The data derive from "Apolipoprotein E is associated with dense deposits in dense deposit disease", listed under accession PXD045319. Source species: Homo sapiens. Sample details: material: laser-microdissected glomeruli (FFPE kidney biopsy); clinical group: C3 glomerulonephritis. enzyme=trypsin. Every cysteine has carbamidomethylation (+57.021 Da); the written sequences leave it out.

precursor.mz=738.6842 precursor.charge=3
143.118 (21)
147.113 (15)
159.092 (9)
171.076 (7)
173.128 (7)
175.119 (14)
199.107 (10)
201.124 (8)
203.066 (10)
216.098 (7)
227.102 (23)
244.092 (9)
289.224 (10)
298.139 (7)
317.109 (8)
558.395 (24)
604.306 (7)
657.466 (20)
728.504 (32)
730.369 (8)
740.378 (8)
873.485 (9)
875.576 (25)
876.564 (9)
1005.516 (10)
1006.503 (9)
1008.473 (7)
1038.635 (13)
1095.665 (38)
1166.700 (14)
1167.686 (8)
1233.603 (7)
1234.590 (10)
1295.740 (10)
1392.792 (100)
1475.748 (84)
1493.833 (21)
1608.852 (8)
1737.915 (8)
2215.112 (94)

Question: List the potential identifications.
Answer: SDNCEDTPEAGYFAIAVVKK
Match probability: 99%
Alternative assignments: none

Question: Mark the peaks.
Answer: 147.113 = y1 | 199.107 = int(TP) | 203.066 = b2 | 227.102 = int(PE) | 298.139 = int(PEA) | 317.109 = b3 | 657.466 = y6 | 728.504 = y7 | 875.576 = y8 | 1006.503 = y18++ | 1038.635 = y9 | 1095.665 = y10 | 1166.700 = y11 | 1295.740 = y12 | 1392.792 = y13 | 1493.833 = y14 | 1608.852 = y15 | 1737.915 = y16